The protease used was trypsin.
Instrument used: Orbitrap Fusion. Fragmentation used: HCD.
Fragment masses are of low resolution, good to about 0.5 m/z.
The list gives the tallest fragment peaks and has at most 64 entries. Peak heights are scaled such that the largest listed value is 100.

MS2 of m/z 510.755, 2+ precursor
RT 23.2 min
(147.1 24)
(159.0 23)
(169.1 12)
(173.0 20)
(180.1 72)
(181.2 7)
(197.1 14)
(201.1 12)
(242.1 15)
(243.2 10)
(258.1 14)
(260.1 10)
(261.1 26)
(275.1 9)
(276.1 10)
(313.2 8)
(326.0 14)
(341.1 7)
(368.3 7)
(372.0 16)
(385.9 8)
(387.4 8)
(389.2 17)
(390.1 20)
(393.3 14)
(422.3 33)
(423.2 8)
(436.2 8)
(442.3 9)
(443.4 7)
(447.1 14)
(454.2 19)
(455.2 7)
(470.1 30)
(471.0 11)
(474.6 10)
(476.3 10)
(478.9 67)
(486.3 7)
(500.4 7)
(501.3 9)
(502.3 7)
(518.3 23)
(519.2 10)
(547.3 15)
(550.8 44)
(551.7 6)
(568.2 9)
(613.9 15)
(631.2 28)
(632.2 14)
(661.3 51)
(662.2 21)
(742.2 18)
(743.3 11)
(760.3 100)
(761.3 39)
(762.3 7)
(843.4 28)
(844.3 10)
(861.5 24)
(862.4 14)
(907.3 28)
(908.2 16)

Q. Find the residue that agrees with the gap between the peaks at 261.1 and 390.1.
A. Gap: 129.0 | Match: glutamate (E) | Residue mass: 129.0

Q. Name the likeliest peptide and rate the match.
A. IM[+15.9949]EIENQK (99%)

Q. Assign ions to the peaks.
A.
- y1, 147.1
- y2-NH3, 258.1
- b2, 261.1
- y2, 275.1
- y3, 389.2
- b3, 390.1
- y7^2, 454.2
- y4-H2O, 500.4
- y4, 518.3
- y4 isotope, 519.2
- y5, 631.2
- y5 isotope, 632.2
- y6, 760.3
- y6 isotope, 761.3
- y7, 907.3
- y7 isotope, 908.2

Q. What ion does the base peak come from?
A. Peak at m/z 760.3, assigned y6: the last 6 residues (EIENQK), charge 1+.

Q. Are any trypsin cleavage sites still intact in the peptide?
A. The peptide contains none.

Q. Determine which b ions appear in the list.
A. b2 and b3.

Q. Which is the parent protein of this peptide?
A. Ribose-5-phosphate isomerase B (rpiB, D6GS78), residues 140 to 147.